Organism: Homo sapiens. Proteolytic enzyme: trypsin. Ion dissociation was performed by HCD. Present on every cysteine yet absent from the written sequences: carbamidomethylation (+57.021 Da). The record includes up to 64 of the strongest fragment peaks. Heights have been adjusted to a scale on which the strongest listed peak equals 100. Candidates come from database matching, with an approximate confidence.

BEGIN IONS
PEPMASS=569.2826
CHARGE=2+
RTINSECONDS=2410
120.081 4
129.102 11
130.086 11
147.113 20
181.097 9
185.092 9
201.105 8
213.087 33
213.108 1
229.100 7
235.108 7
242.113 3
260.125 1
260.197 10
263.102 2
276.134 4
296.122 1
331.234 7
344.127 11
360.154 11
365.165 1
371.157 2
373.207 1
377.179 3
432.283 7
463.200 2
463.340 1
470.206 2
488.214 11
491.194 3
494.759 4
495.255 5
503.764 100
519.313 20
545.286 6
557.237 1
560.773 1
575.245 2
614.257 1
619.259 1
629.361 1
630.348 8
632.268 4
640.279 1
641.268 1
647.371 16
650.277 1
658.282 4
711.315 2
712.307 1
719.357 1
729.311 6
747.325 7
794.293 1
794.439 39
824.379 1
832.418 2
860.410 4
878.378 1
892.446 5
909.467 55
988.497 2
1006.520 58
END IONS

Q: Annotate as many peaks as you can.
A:
* 147.113 = y1
* 260.197 = y2
* 331.234 = y3
* 432.283 = y4
* 519.313 = y5
* 647.371 = y6
* 794.439 = y7
* 909.467 = y8
* 1006.520 = y9
* 503.764 = y9²⁺
* 229.100 = b2
* 344.127 = b3
* 491.194 = b4
* 619.259 = b5
* 878.378 = b8
* 129.102 = y1-H2O
* 130.086 = y1-NH3
* 629.361 = y6-H2O
* 630.348 = y6-NH3
* 892.446 = y8-NH3
* 494.759 = y9-H2O²⁺
* 495.255 = y9-NH3²⁺
* 201.105 = a2
* 463.200 = a4
* 560.773 = p-NH3²⁺
* 185.092 = int PD-CO
* 213.087 = int PD
* 235.108 = int DF-CO
* 242.113 = int STA-H2O
* 260.125 = int STA
* 263.102 = int DF
* 276.134 = int FQ
* 360.154 = int PDF
* 373.207 = int STAL
* 488.214 = int PDFQ
* 575.245 = int PDFQS
* 120.081 = immonium F

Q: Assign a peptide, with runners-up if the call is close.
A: MPDFQSTALK
Estimated confidence: very high, 99%

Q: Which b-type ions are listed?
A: b2, b3, b4, b5 and b8.

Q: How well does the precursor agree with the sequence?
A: Calculated m/z 569.2841 implies an error of -2.6 ppm.